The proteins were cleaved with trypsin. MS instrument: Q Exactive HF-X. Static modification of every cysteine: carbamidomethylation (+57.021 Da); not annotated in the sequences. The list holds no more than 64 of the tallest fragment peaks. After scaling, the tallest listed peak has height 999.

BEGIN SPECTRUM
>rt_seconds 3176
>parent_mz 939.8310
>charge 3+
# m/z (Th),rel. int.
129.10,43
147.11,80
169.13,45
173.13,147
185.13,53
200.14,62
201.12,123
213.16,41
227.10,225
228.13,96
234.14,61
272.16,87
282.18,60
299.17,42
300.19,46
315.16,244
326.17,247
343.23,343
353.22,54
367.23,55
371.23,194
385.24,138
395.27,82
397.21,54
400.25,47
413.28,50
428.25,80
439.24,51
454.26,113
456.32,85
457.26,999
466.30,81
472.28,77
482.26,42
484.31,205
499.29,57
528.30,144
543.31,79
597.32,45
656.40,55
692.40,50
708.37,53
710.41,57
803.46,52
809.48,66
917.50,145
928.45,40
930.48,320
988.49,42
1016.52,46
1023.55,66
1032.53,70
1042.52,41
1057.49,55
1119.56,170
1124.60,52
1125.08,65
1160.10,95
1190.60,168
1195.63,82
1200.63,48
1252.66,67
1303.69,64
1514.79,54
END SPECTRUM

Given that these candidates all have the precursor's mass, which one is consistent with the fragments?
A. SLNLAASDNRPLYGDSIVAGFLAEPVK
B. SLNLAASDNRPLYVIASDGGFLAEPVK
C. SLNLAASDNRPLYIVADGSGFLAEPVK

B
Totals of matched b and y ions: 18 for A, 23 for B and 20 for C.

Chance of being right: 99%
Peaks accounted for: 343.23 (y(3)), 326.17 (internal EPV), 315.16 (b(3)), 371.23 (internal VIAS), 1119.56 (y(11)), 1190.60 (y(12)), 173.13 (a(2)), 917.50 (y(9)), 201.12 (b(2)), 454.26 (y(4)-H2O), 1160.10 (y(22)^2), 272.16 (y(5)^2), 1195.63 (y(23)^2), 147.11 (y(1)), 428.25 (b(4)), 543.31 (y(5)), 472.28 (y(4)), 1032.53 (y(10)), 1252.66 (b(12)), 1023.55 (y(19)^2), 1303.69 (y(13)), 499.29 (b(5)), 656.40 (y(6)), 397.21 (internal AEPV), 1514.79 (b(14)), 708.37 (b(13)^2), 803.46 (y(7)), 400.25 (a(4)), 129.10 (y(1)-H2O), 482.26 (b(5)-NH3), 299.17 (internal NLA), 1042.52 (b(10))